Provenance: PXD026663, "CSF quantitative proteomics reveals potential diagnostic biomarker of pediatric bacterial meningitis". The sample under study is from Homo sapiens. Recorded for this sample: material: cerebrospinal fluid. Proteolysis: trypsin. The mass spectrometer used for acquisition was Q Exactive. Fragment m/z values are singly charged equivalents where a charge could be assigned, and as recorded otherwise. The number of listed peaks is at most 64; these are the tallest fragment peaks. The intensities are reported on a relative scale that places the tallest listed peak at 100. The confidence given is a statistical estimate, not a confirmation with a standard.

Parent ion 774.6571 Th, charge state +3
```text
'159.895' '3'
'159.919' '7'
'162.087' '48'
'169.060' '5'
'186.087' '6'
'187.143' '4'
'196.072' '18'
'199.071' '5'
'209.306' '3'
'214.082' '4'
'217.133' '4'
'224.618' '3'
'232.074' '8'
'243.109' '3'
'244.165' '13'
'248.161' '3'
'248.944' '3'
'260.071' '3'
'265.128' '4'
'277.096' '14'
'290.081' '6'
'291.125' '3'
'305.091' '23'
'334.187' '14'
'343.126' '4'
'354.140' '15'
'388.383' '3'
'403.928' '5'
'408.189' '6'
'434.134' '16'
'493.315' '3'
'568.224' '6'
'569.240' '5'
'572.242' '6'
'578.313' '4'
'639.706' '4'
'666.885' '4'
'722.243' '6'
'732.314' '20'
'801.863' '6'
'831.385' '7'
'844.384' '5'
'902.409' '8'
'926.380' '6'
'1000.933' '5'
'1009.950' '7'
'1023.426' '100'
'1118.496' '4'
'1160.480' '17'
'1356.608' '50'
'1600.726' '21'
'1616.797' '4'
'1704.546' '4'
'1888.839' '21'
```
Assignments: y2 +TK = 248.161, y3 +C(cam) = 408.189, y4 +C(cam) = 568.224, y8 = 926.380, y9 +P = 1023.426, y10 +H = 1160.480, y12 +PV = 1356.608, y14 +PF = 1600.726, y15²⁺ +S = 844.384, y17 +SN = 1888.839, b2 +(cam)-SC(cam) = 305.091, b3 +E = 434.134, b6 +SNS = 722.243, y18-NH3²⁺ = 1000.933, a2 = 277.096, internal C(cam)E = 290.081, internal PVH = 334.187, internal PFPVH = 578.313
What it could be: {"(cam)-SC(cam)ESNSPFPVHPGTAEC(cam)C(cam)TK": "highly likely"}
Molecular formula: C94H144N28O35S3; Calculated monoisotopic mass: 2320.9511 Da; Organism: Homo sapiens; Precursor neutral mass: 2320.949 Da